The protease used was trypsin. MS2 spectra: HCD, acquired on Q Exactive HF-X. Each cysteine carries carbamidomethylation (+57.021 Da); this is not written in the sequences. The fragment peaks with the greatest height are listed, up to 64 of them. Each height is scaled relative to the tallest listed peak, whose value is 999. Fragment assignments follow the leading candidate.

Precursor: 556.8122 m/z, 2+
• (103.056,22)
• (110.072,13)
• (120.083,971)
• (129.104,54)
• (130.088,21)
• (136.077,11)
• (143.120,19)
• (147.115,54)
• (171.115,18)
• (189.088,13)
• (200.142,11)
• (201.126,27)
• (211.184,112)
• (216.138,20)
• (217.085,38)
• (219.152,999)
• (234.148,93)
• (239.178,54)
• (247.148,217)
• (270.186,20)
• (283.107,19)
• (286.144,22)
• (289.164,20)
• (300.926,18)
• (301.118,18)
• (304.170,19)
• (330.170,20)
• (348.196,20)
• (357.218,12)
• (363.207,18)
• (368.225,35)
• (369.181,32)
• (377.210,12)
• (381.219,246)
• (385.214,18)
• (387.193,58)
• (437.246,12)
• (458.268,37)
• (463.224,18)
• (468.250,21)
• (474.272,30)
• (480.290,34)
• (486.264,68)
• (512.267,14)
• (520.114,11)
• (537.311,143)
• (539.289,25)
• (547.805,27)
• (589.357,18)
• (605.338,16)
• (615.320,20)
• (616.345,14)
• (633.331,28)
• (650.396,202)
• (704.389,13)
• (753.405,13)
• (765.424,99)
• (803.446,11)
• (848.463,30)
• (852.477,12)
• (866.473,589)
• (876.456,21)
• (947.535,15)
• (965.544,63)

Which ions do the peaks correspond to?
immonium F 120.083
y1-H2O 129.104
y1-NH3 130.088
LG-CO internal 143.120
y1 147.115
LG internal 171.115
TD-CO internal 189.088
VT internal 201.126
y2-H2O 216.138
TD internal 217.085
a2 219.152
y2 234.148
b2 247.148
LGV internal 270.186
DLG internal 286.144
GVF internal 304.170
TDL internal 330.170
b3 348.196
y3-H2O 363.207
y3 381.219
DLGV internal 385.214
TDLG internal 387.193
b4 463.224
y9-H2O²⁺ 474.272
y4 480.290
y5 537.311
p-H2O²⁺ 547.805
a6 605.338
b6-H2O 615.320
b6 633.331
y6 650.396
y7 765.424
y8-H2O 848.463
y8 866.473
y9-H2O 947.535
y9 965.544

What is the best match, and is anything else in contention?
{"FVTDLGVFSK": "99%"}

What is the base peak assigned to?
The ion a2 gives the peak at m/z 219.152; it corresponds to the first 2 residues (FV), charge 1+, minus CO.

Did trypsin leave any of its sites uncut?
None were missed.

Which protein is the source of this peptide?
Class I SAM-dependent methyltransferase (CKN69_03555, A0A2R7ZTS2, Carnobacterium divergens), residues 30 to 39; the same sequence is also encoded elsewhere (other genes: 1).

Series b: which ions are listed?
b2, b3, b4 and b6.